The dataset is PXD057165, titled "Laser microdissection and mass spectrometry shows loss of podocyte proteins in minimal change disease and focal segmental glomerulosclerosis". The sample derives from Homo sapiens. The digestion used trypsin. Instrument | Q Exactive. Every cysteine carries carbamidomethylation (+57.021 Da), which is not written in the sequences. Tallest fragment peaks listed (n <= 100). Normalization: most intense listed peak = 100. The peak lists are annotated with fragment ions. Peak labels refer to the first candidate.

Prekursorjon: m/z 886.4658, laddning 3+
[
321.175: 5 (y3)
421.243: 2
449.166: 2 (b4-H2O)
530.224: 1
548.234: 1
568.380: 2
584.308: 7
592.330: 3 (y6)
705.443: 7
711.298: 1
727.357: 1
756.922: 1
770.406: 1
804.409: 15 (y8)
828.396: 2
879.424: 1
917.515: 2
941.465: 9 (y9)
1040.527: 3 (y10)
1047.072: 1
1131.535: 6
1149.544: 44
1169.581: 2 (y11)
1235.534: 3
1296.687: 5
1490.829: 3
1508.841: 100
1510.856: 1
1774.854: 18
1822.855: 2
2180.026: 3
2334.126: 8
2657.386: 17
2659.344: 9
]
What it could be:
1. ESYSIYIYKVLKQ[Deamidated]VHPDTGISSK selected as M+1 [tentative, 60%]
2. ESYSIYIYKVLKQVHPDTGISSK selected as M+2 [doubtful, 30%]
Either deamidation, or the instrument picked a heavier isotope.
Protein: Histone H2B type 1-A (H2BC1, Q96A08)
Organism: Homo sapiens